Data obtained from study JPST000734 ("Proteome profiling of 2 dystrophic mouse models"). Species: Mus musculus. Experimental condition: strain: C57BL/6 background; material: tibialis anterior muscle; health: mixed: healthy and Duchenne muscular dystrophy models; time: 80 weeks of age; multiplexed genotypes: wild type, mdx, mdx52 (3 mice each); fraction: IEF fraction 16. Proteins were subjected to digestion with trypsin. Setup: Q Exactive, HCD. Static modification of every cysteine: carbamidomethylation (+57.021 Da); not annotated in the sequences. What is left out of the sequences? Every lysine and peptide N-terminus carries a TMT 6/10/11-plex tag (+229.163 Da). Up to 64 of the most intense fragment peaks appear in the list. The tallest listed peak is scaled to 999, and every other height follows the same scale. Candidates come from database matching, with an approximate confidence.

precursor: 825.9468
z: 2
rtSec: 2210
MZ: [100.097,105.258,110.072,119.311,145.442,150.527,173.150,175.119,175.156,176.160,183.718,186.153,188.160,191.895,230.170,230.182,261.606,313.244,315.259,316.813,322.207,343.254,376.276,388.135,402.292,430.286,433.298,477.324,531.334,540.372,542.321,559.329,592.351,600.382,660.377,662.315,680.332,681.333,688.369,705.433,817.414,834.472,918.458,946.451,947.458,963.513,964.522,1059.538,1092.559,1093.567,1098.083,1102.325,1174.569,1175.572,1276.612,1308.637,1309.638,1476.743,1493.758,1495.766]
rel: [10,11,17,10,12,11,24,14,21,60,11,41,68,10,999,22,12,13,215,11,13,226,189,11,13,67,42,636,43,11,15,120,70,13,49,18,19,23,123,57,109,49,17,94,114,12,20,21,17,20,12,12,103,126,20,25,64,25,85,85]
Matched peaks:
m/z 376.276: y1 +K
m/z 477.324: y2 +T
m/z 592.351: y3 +D
m/z 705.433: y4 +L
m/z 834.472: y5 +E
m/z 963.513: y6 +E
m/z 1092.559: y7 +E
m/z 1308.637: y9 +SE
m/z 343.254: b1 +I
m/z 430.286: b2 +S
m/z 559.329: b3 +E
m/z 688.369: b4 +E
m/z 817.414: b5 +E
m/z 946.451: b6 +E
m/z 1059.538: b7 +L
m/z 1174.569: b8 +D
m/z 315.259: a1
m/z 402.292: a2
m/z 531.334: a3
m/z 660.377: a4
m/z 918.458: a6
m/z 388.135: int. EEE
m/z 230.170: whole tag
m/z 1093.567: y7 iso1
m/z 1175.572: b8 iso1
Peptide matches:
1. ISEEEELDTK | very high, 99%
Formula: C65[13C]8H121N13[15N]2O27
Theoretical neutral mass: 1649.8765 Da
Matched intensity: 78%
Bond coverage: 9 of 9
Protein: Astrocytic phosphoprotein PEA-15 (Pea15, Q62048)
Position in protein: 89-98
Organism: Mus musculus